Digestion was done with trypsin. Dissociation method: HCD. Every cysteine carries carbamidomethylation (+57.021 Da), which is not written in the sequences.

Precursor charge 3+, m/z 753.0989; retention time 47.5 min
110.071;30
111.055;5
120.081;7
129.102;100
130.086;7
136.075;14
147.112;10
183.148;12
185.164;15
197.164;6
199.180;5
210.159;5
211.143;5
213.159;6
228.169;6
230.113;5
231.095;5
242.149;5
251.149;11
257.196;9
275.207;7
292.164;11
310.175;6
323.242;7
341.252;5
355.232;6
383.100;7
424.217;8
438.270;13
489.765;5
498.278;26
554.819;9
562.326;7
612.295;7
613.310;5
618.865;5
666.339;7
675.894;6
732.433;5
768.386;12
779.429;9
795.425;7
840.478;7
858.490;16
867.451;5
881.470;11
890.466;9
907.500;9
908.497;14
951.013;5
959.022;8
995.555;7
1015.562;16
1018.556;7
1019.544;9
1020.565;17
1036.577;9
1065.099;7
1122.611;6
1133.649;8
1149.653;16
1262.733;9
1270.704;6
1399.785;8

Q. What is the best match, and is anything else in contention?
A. KVITESTVHLIQLLEN(+0.98)YKK
Certainty: 98%

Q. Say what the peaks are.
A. y1 +K = 147.112 | y2 +K = 275.207 | y3 +Y = 438.270 | y6 +LEN(+0.98) = 795.425 | y7 +L = 908.497 | y8 +Q = 1036.577 | y9 +I = 1149.653 | y10 +L = 1262.733 | y11 +H = 1399.785 | y16²⁺ = 959.022 | y17²⁺ +I = 1015.562 | y18²⁺ +V = 1065.099 | b2 +KV = 228.169 | b3 +I = 341.252 | b8 = 858.490 | b9 +H = 995.555 | b9²⁺ = 498.278 | b10²⁺ +L = 554.819 | y1-H2O = 129.102 | y1-NH3 = 130.086 | y2-H2O = 257.196 | y8-H2O = 1018.556 | y8-NH3 = 1019.544 | b2-H2O = 210.159 | b2-NH3 = 211.143 | b3-H2O = 323.242 | b8-H2O = 840.478 | b9-NH3²⁺ = 489.765 | internal VI-CO = 185.164 | internal VI = 213.159 | internal TE = 231.095 | internal IQ = 242.149 | internal HL = 251.149 | internal YK = 292.164 | internal LIQ = 355.232 | imm(H) = 110.071 | imm(Y) = 136.075

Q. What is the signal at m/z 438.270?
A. That peak, m/z 438.270, is y3: the last 3 residues (YKK), charge 1+.